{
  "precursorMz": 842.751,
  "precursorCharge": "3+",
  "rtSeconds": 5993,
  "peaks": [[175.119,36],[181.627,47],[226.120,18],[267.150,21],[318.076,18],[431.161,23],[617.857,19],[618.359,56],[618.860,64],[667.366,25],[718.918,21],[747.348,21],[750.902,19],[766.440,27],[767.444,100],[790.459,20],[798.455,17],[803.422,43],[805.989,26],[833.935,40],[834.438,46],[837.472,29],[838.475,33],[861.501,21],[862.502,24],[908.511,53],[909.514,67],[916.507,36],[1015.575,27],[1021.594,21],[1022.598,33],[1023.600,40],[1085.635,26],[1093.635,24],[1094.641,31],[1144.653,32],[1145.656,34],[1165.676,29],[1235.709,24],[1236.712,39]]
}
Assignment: C[Carbamidomethyl]VDTSQELSGAFSPSVAFVLQQR (0.60)
Observed mass: 2525.231 Da
Annotation:
175.119 y1
790.459 y6
861.501 y7
1144.653 y10
1145.656 y10 13C

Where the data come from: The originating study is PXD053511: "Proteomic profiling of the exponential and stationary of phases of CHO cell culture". Origin (species): Cricetulus griseus. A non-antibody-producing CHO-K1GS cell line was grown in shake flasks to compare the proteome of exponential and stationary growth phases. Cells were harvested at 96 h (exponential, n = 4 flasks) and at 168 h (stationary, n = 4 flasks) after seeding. Experimental condition: strain: CHO-K1GS (non-antibody producing); material: cell pellet; medium: CD FortiCHO with 4 mM L-glutamine; treatment: cycloheximide before harvest; dose: 100 µg/ml for 5 min; time: 96 h (exponential phase). Digestion enzyme: trypsin. Instrument: Orbitrap Eclipse; fragmentation: HCD.